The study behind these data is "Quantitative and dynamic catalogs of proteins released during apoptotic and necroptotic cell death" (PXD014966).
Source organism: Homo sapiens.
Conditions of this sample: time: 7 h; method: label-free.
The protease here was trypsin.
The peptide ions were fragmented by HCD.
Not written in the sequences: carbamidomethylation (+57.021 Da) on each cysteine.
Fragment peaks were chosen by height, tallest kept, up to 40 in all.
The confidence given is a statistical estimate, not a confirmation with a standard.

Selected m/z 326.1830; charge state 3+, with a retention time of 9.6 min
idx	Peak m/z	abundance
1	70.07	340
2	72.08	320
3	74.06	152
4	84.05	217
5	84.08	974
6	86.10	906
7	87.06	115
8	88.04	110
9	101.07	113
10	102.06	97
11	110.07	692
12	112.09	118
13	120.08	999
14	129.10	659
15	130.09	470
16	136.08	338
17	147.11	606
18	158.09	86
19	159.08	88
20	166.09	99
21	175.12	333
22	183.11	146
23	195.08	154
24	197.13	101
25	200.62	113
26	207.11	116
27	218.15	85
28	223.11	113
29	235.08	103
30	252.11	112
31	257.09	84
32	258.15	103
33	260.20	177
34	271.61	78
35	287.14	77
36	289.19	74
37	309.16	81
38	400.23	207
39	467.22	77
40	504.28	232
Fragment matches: 147.11 y1 +K; 74.06 y1^2+; 260.20 y2 +L; 252.11 b2 +NH; 129.10 y1-H2O; 130.09 y1-NH3; 235.08 b2-NH3; 87.06 a1; 84.05 imm(Q-NH3); 84.08 imm(K-NH3); 86.10 imm(L/I); 101.07 imm(Q); 110.07 imm(H)
Top candidate: NHSQHILK (85%); alternatively another sequence or form (15%)
Molecular formula: C42H69N15O12 | Error: +2.2 ppm | Share of listed intensity explained: 53% | Backbone bonds with an ion: 3 of 7 | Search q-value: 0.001